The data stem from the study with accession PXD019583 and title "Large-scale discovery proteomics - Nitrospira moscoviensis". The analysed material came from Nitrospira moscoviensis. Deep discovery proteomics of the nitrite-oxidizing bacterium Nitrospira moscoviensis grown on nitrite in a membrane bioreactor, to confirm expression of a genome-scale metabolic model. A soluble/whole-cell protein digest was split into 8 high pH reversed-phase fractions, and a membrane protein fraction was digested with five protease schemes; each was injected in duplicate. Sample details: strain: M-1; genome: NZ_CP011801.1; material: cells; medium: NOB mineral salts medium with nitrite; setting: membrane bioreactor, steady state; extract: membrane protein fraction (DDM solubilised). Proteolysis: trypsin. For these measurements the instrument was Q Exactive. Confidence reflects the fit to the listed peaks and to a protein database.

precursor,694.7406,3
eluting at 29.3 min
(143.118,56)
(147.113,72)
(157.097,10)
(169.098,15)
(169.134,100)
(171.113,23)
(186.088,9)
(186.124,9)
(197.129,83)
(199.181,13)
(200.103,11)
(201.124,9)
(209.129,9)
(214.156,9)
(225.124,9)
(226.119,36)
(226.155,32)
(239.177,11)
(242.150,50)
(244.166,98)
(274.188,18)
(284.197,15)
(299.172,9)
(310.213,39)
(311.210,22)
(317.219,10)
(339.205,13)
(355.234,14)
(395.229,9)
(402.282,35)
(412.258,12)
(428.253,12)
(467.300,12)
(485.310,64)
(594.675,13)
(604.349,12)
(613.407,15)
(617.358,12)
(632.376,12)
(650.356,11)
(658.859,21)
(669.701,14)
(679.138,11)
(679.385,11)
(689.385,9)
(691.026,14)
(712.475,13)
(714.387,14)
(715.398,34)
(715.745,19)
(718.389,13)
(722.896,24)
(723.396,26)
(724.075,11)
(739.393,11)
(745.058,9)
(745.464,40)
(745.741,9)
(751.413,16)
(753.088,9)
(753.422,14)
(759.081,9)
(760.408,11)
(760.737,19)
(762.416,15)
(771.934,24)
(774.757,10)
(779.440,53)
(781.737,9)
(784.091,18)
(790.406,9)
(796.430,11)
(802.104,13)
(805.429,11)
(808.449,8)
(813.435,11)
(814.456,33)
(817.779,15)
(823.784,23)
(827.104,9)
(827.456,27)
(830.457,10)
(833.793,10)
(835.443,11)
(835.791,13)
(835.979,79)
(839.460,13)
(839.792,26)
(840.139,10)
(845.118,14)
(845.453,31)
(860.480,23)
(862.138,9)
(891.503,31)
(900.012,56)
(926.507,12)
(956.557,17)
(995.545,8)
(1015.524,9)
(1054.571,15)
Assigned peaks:
m/z 147.113: y1
m/z 402.282: y3
m/z 632.376: y5
m/z 745.464: y6
m/z 860.480: y7
m/z 658.859: y11++
m/z 722.896: y12++
m/z 779.440: y13++
m/z 835.979: y14++
m/z 900.012: y15++
m/z 956.557: y16++
m/z 171.113: b2
m/z 284.197: b3
m/z 412.258: b4
m/z 650.356: y11-NH3++
m/z 714.387: y12-NH3++
m/z 827.456: y14-NH3++
m/z 891.503: y15-NH3++
m/z 395.229: b4-NH3
m/z 143.118: a2
m/z 355.234: int. LIQ
m/z 723.396: y12++ iso1
Proposed peptide: GLIQLLQNRSVDLTEVRK (firm)
Mods: none | Elemental formula: C90H160N28O28 | Error: +2.1 ppm | Share of listed intensity explained: 32% | Cleavages seen: 11 of 17 | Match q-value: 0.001 | Protein: ADP/GDP-polyphosphate phosphotransferase (NITMOv2_3951, A0A0K2GHC4) | Protein positions: 71-88 | Protein's organism: Nitrospira moscoviensis | Order not fixed by the main ion series: G1-L2, N8-V11, T14-E15, V16-R17